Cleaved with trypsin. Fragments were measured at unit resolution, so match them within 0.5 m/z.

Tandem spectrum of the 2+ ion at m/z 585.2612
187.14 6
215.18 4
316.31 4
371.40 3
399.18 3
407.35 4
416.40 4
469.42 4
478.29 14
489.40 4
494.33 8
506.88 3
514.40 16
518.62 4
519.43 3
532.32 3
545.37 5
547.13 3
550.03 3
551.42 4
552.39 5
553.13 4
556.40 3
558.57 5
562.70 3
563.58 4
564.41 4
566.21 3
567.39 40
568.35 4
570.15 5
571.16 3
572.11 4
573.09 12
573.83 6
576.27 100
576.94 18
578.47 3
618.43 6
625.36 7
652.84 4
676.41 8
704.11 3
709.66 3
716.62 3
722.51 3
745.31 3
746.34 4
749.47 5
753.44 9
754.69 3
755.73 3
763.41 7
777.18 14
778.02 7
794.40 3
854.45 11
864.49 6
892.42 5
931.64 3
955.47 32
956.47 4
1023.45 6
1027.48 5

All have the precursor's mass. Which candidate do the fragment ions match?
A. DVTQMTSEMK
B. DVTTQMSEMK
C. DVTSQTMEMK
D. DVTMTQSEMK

The answer is DVTTQMSEMK, option B.

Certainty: 99%
Annotated peaks: 187.14 -> a2; 215.18 -> b2; 316.31 -> b3; 399.18 -> b4-H2O; 407.35 -> y3; 478.29 -> y8^2; 494.33 -> y4; 545.37 -> b5; 576.27 -> parent-H2O^2; 625.36 -> y5; 676.41 -> b6; 745.31 -> b7-H2O; 746.34 -> b7-NH3; 753.44 -> y6; 763.41 -> b7; 854.45 -> y7; 864.49 -> a8; 892.42 -> b8; 955.47 -> y8; 956.47 -> y8 13C; 1023.45 -> b9